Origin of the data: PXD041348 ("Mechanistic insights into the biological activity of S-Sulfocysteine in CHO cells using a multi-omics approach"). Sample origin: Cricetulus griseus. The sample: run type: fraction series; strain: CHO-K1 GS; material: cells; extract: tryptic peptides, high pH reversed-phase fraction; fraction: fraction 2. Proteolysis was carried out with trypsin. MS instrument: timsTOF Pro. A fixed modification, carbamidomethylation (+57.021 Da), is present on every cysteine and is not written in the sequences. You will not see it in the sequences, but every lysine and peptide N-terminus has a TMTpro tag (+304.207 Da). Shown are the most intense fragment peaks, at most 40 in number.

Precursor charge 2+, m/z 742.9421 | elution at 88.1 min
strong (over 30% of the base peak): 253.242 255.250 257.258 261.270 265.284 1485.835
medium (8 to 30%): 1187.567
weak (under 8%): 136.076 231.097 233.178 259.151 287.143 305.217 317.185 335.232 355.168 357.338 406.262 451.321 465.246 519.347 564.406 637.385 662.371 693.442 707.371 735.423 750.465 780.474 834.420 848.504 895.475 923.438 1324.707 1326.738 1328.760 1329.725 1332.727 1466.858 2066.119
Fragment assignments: y1 (451.321); y3 (637.385); y4 (750.465); b1 (406.262); b2 (519.347); b4 (735.423); b5 (848.504); whole tag (305.217)
Call: TISELGEK
Confidence: 90%
Formula: C53[13C]14H115N11[15N]4O21
Calculated monoisotopic mass: 1483.8743 Da
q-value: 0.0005
Order taken from the database: S3-E4, G6-E7